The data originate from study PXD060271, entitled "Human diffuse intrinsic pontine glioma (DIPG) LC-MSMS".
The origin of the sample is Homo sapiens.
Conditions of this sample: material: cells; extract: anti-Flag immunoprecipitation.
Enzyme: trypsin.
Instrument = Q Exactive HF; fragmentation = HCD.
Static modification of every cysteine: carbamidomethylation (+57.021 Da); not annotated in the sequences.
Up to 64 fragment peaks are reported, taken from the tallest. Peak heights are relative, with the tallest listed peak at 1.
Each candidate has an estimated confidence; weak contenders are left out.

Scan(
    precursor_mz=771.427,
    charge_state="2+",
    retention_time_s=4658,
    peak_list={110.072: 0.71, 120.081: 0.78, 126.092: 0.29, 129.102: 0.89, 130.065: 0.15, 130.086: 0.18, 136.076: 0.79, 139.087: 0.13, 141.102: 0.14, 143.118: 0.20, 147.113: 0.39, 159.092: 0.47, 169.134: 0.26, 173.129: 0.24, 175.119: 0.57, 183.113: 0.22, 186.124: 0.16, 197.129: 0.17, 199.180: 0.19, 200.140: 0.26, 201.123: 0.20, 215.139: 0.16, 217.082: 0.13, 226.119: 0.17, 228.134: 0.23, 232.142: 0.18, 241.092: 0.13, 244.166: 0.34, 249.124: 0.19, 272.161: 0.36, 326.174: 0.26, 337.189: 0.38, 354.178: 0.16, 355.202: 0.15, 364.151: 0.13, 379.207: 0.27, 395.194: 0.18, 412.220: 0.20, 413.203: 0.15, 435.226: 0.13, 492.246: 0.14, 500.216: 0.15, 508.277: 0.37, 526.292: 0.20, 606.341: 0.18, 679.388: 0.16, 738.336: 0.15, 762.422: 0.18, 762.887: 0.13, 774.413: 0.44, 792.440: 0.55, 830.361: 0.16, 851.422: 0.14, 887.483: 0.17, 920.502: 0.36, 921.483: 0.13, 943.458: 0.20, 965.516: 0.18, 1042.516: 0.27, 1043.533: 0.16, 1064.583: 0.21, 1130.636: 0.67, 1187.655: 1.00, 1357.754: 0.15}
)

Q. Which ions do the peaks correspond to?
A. y1 175.12; y2 232.14; y3 379.21; y5 606.34; y7 792.44; y8 920.50; y10 1130.64; y11 1187.66; b3 355.20; b4 412.22; b10 1064.58; b3-H2O 337.19; b4-NH3 395.19; b5-NH3 492.25; precursor-H2O^2+ 762.42; imm. F 120.08

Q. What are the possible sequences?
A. (ac)-PSKGPLQSVQVFGR
Confidence: high

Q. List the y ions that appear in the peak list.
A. y1, y2, y3, y5, y7, y8, y10 and y11.

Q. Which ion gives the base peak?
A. Identity of m/z 1187.655: y11 - the last 11 residues (GPLQSVQVFGR), charge 1+.